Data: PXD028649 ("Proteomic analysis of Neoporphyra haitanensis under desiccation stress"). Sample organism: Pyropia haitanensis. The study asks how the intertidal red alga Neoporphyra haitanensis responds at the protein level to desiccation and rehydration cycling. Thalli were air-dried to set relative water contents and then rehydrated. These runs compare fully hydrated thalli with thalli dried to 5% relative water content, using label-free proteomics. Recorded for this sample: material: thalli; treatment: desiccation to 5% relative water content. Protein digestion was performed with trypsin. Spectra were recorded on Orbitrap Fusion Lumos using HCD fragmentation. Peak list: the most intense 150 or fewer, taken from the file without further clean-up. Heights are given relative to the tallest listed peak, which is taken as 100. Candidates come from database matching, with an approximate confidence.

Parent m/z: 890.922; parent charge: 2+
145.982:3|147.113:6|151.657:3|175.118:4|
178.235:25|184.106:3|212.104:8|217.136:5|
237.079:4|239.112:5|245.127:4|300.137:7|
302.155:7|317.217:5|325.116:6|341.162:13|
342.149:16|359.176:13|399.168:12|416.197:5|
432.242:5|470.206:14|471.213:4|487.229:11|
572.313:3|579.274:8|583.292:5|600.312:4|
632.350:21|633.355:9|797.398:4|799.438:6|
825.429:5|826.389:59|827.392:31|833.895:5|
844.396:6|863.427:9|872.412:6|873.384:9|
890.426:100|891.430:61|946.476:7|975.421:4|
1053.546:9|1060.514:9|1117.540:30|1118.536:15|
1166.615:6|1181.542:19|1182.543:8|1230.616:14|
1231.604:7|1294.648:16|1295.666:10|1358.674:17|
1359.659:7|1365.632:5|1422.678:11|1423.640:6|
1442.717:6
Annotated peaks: 1181.54 [y11], 1358.67 [y14-CH4SO], 342.15 [b3-NH3], 470.21 [b5-NH3], 1230.62 [y12-CH4SO], 359.18 [b3], 341.16 [b3-H2O], 399.17 [b4-NH3], 487.23 [b5], 1422.68 [y14], 1060.51 [y10-CH4SO], 863.43 [y8], 579.27 [y5], 1182.54 [y11 M+1], 212.10 [b2], 147.11 [y1], 583.29 [b6-NH3], 416.20 [b4], 432.24 [y4], 317.22 [y3], 1365.63 [y13], 833.90 [y16++], 600.31 [b6], 975.42 [b10], 471.21 [b5-NH3 M+1], 184.11 [a2]
Suggested sequence: NPFGALGNM(ox)GNIM(ox)DAVK
Confidence: 99%
Formula: C75H121N21O25S2 | Calculated monoisotopic mass: 1779.8284 Da | Cleavages seen: 12 of 16 | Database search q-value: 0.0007 | Precursor neutral mass: 1779.829 Da | Residues whose order the peaks leave open: G7-M9, N11-I12, A15-V16